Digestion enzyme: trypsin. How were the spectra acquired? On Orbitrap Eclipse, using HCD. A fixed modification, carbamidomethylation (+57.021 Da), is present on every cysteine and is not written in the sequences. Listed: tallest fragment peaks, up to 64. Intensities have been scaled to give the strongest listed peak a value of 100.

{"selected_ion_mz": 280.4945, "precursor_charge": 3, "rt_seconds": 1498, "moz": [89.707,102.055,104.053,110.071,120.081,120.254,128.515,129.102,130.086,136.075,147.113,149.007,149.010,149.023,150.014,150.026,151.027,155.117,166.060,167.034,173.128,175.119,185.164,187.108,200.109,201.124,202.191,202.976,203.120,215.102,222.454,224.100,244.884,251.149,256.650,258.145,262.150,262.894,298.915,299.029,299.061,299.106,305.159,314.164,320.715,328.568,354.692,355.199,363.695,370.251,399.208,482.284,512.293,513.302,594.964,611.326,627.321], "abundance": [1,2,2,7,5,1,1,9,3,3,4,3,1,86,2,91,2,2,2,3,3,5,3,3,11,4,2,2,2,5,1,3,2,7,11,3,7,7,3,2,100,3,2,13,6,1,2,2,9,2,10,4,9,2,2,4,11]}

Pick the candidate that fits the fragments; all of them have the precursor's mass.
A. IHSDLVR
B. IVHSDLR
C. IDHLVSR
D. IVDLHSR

Choice D (IVDLHSR).

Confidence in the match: 0.99
What each peak is:
H immonium: 110.071
y1: 175.119
a2: 185.164
y3^2+: 200.109
y4^2+: 256.650
y2: 262.150
y5-18^2+: 305.159
y5^2+: 314.164
y6-18^2+: 354.692
y6^2+: 363.695
y3: 399.208
y4: 512.293
y5: 627.321